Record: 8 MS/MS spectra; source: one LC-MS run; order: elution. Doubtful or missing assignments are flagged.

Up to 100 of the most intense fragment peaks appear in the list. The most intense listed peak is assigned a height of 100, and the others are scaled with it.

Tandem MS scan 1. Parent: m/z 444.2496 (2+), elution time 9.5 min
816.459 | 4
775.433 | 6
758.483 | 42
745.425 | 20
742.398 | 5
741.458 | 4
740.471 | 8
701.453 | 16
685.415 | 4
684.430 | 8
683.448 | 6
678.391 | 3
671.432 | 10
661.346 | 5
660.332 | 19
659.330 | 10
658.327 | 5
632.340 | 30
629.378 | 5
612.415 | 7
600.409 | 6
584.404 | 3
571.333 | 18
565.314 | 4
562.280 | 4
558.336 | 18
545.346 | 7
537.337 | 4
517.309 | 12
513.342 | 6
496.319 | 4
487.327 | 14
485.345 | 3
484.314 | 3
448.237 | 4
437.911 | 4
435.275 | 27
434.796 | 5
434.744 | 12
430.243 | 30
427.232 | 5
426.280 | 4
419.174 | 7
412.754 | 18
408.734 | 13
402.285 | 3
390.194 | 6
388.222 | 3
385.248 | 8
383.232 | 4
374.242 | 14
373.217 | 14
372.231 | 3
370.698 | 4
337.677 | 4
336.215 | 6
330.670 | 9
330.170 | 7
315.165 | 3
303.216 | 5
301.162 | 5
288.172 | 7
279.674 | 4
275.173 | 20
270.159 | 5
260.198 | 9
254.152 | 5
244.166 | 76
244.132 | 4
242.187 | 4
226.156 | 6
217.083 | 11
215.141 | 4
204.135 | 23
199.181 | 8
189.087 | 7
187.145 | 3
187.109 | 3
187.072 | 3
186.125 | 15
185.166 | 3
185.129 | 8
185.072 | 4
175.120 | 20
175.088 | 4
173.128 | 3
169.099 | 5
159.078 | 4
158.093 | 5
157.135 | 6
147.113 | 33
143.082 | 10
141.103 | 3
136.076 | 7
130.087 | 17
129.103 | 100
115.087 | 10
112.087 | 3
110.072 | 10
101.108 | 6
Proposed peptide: AALDDVKR, probability 0.90
Protein: DnaJ domain protein (DVU_1003, Q72DC6) | Taxon: Nitratidesulfovibrio vulgaris | Order not fixed by the main ion series: none
Identified fragments: 175.120 [y_1] | 303.216 [y_2] | 402.285 [y_3] | 517.309 [y_4] | 632.340 [y_5] | 745.425 [y_6] | 373.217 [y_6^2] | 816.459 [y_7] | 408.734 [y_7^2] | 143.082 [b_2] | 158.093 [y_1-17] | 115.087 [a_2] | 101.108 [imm K] | 112.087 [imm R-17]
Probably mixed in: KGTIIVAGK [z=2] - 147.113 [y_1] | 186.125 [b_2] | 204.135 [y_2] | 275.173 [y_3] | 374.242 [y_4] | 487.327 [y_5] | 513.342 [b_5] | 600.409 [y_6] | 612.415 [b_6] | 683.448 [b_7] | 740.471 [b_8] | 758.483 [y_8]

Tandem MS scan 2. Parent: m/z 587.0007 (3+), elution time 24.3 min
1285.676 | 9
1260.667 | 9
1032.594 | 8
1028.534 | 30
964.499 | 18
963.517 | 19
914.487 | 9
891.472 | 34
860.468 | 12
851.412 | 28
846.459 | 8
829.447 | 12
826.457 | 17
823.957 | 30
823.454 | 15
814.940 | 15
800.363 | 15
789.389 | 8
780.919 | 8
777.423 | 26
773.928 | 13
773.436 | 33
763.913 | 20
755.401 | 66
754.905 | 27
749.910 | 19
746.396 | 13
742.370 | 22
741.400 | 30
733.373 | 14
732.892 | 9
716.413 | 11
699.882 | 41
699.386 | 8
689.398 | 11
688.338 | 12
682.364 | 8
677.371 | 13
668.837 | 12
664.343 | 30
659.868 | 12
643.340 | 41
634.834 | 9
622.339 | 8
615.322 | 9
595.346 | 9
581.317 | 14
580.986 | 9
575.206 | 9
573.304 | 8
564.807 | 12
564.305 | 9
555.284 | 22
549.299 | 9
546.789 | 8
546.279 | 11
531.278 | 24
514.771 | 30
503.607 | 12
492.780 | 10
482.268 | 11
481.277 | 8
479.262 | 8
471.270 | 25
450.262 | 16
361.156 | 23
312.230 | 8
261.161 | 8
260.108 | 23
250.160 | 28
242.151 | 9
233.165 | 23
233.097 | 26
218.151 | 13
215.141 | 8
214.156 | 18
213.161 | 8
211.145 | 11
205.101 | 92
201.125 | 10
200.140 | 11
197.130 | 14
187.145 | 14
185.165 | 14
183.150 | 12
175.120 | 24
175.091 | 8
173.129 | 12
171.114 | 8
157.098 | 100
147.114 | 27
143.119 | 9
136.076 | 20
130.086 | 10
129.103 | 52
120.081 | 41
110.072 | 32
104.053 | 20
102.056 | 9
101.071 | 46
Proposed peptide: LFQSLRDTVAEARPR, probability 0.55
Identified fragments: 175.120 [y_1] | 250.160 [y_4^2] | 699.386 [y_6] | 450.262 [y_8^2] | 749.910 [y_13^2] | 823.454 [y_14^2] | 549.299 [y_14^3] | 261.161 [b_2] | 860.468 [b_7] | 1260.667 [b_11] | 682.364 [y_6-17] | 677.371 [y_12-17^2] | 741.400 [y_13-17^2] | 814.940 [y_14-17^2] | 233.165 [a_2] | 580.986 [p-18^3] | 581.317 [p-17^3] | 101.071 [imm Q] | 102.056 [imm E] | 120.081 [imm F]
Probably mixed in: IPIYMGAQGPK [z=2] - 147.114 [y_1] | 211.145 [b_2] | 746.396 [b_7] | 851.412 [y_8] | 964.499 [y_9] | 1028.534 [b_10]

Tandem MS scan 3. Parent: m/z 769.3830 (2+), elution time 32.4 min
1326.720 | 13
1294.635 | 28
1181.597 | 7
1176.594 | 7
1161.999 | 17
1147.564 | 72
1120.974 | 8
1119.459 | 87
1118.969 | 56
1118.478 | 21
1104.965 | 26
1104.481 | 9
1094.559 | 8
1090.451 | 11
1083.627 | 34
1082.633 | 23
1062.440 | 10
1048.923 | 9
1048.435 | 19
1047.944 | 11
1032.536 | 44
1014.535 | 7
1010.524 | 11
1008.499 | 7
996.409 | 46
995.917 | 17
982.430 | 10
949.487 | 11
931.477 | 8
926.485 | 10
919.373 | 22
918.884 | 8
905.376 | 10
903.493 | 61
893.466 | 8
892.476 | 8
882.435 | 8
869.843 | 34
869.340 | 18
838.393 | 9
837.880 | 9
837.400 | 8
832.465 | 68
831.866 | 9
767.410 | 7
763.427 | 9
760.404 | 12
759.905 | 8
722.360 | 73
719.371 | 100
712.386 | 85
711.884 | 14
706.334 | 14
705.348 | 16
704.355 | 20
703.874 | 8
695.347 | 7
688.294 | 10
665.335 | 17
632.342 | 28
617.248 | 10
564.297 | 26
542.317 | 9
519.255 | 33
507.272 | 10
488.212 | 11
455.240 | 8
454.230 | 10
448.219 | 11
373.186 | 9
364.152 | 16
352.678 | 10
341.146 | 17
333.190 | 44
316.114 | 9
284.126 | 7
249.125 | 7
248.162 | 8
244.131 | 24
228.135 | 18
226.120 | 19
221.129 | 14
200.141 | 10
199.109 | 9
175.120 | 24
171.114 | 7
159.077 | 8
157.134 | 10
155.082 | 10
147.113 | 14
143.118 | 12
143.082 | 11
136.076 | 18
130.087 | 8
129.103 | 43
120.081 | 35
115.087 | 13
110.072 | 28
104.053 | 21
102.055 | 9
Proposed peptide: no peptide assigned

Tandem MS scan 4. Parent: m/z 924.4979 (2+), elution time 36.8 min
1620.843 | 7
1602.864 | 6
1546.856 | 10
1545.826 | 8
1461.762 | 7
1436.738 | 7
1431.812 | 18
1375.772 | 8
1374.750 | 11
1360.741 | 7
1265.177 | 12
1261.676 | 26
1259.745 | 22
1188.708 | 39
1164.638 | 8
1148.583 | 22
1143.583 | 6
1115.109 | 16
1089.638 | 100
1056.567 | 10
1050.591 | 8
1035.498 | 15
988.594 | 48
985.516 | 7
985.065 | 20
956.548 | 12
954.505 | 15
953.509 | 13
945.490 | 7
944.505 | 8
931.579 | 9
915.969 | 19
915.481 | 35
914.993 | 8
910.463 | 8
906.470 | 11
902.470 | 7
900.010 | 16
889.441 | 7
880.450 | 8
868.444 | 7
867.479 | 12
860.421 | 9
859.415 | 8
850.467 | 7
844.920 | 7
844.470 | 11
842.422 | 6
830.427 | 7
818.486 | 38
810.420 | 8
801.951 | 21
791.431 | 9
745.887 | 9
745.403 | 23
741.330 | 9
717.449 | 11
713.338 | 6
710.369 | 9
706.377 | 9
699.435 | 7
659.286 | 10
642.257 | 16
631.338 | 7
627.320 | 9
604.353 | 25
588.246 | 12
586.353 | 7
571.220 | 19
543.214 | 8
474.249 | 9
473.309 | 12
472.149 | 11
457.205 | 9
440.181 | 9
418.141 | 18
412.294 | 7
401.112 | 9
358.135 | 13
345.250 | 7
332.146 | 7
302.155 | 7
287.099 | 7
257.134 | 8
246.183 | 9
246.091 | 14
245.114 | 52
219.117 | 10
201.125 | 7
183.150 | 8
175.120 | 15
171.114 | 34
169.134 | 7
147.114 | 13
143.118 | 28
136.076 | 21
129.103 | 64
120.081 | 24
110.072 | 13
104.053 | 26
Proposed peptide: unidentified
Several fragments fit a peptide of similar m/z: AVMNGDAVTGITIMQVVK [z=2] - 147.114 [y_1] | 171.114 [b_2] | 246.183 [y_2] | 302.155 [b_3] | 345.250 [y_3] | 473.309 [y_4] | 588.246 [b_6] | 604.353 [y_5] | 659.286 [b_7] | 818.486 [y_7] | 1089.638 [y_10] | 1188.708 [y_11] | 1259.745 [y_12] | 1545.826 [y_15]

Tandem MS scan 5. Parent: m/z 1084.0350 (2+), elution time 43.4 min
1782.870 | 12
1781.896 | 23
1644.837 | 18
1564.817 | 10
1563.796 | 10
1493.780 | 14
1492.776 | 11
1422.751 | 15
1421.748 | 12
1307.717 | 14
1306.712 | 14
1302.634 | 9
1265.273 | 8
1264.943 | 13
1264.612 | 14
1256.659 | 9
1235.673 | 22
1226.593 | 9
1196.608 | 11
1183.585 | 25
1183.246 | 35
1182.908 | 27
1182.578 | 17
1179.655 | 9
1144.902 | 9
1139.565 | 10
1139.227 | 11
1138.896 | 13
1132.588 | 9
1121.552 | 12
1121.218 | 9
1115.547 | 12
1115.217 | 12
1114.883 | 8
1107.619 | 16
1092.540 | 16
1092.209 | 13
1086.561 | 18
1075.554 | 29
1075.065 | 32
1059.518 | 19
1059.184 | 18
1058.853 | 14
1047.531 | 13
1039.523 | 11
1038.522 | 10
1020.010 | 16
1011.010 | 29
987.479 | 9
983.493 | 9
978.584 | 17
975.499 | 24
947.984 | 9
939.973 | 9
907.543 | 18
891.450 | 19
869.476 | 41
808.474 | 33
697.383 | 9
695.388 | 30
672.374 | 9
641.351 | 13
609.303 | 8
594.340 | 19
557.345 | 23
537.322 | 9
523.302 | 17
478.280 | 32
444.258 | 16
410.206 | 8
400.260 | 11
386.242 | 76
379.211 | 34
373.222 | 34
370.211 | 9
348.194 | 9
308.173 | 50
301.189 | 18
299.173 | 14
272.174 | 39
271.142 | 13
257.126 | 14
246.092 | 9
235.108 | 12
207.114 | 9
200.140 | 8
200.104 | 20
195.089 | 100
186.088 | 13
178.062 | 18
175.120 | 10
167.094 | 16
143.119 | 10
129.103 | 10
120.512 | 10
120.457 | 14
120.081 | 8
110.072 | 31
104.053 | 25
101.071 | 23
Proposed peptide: no peptide assigned

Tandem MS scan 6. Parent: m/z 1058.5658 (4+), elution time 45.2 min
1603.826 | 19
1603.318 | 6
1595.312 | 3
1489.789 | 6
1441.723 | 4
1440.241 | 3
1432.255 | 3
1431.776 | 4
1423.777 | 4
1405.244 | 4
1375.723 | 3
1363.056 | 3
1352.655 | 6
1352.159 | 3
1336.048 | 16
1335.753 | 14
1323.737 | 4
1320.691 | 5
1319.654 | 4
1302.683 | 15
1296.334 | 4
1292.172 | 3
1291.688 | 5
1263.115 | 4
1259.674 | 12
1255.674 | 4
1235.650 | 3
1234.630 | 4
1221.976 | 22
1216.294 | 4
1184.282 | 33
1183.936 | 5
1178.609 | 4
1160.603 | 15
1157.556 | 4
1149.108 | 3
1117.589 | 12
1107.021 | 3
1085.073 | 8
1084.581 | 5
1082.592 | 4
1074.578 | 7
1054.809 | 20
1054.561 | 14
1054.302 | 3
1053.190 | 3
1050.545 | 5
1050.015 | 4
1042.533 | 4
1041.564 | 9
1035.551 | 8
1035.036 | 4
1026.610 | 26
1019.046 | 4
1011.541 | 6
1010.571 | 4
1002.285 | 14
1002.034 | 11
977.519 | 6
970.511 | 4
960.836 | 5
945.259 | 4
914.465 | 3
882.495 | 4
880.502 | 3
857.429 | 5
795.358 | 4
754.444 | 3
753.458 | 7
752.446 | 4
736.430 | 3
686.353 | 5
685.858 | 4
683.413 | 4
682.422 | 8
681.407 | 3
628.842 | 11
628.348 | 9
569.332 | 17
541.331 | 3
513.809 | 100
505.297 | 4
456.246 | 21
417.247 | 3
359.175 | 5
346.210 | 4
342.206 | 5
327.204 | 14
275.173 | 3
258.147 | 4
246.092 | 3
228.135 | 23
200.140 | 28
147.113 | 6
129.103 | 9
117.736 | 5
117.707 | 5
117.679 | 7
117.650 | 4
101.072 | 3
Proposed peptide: unidentified

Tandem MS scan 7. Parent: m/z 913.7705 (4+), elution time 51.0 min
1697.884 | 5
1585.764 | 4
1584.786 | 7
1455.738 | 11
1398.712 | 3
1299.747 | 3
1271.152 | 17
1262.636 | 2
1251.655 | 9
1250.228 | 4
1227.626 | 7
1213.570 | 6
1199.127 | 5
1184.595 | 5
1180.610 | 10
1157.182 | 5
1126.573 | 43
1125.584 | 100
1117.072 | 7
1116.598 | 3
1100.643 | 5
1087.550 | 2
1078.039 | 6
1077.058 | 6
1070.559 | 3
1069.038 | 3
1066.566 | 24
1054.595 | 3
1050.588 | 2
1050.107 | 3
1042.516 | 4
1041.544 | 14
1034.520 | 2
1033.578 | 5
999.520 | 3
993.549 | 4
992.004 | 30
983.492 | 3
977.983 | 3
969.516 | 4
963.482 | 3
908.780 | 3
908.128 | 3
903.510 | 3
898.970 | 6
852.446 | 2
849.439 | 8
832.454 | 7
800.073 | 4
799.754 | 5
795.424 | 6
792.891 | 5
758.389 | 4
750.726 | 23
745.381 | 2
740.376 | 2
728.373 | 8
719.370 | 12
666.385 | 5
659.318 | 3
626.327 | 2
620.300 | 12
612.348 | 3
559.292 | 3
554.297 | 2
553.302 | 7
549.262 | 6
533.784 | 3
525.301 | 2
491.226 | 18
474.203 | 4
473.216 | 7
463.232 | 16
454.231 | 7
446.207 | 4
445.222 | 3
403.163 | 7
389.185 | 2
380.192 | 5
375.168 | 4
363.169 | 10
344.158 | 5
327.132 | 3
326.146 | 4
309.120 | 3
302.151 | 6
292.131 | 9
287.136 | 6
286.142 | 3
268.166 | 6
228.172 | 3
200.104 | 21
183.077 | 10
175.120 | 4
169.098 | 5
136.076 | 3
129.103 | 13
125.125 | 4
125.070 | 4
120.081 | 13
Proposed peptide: VKVDIGGGNTIVSVITLDAEKELGLKVGDTVTALVK, probability 0.60
Identified fragments: 903.510 [y_9] | 993.549 [y_19^2] | 1050.107 [y_20^2] | 1100.643 [y_21^2] | 1157.182 [y_22^2] | 1250.228 [y_24^2] | 1299.747 [y_25^2] | 228.172 [b_2] | 1054.595 [b_11] | 129.103 [y_1-18] | 612.348 [b_13-17^2]
Probably mixed in: AQSGFPAVGEVLEGFANPHLVAGWMR [z=3] - 175.120 [y_1] | 200.104 [b_2] | 287.136 [b_3] | 344.158 [b_4] | 491.226 [b_5] | 549.262 [y_4] | 620.300 [y_5] | 659.318 [b_7] | 719.370 [y_6] | 758.389 [b_8] | 832.454 [y_7] | 969.516 [y_8] | 1066.566 [y_9] | 1180.610 [y_10] | 1251.655 [y_11] | 1398.712 [y_12] | 1455.738 [y_13] | 1584.786 [y_14]

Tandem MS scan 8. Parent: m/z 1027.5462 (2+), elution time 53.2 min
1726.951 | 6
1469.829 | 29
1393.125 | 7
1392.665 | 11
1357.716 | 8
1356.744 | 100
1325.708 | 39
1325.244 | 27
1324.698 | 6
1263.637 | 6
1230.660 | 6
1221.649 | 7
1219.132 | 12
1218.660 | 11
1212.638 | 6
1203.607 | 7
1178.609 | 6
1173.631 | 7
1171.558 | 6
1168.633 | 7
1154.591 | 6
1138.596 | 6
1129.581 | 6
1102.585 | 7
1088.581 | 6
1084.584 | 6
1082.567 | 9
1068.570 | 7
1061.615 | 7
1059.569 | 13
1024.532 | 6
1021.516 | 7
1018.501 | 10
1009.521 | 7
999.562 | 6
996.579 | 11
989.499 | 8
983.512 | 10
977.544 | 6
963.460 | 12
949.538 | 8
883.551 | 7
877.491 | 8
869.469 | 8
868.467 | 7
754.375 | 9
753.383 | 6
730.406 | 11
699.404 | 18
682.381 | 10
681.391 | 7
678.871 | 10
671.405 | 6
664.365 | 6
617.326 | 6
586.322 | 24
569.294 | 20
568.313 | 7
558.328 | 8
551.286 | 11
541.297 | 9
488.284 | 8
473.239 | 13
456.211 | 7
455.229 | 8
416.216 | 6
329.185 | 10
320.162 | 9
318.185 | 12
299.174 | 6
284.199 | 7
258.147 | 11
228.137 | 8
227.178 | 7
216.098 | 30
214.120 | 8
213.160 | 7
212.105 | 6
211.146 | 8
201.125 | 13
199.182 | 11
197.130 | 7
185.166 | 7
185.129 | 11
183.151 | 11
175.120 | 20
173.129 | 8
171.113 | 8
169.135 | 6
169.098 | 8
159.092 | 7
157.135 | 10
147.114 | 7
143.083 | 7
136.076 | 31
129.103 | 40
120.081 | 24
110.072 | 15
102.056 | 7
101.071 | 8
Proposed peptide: not identified

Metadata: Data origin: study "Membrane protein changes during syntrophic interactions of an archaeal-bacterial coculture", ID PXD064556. Species listed for the study: Nitratidesulfovibrio vulgaris str. Hildenborough and Methanococcus maripaludis S2. Sample details: material: whole cells; medium: CCMA medium, anaerobic, 37 °C; time: stationary phase. Protease for the digest: trypsin. Which instrument and fragmentation? Orbitrap Exploris 480 and HCD.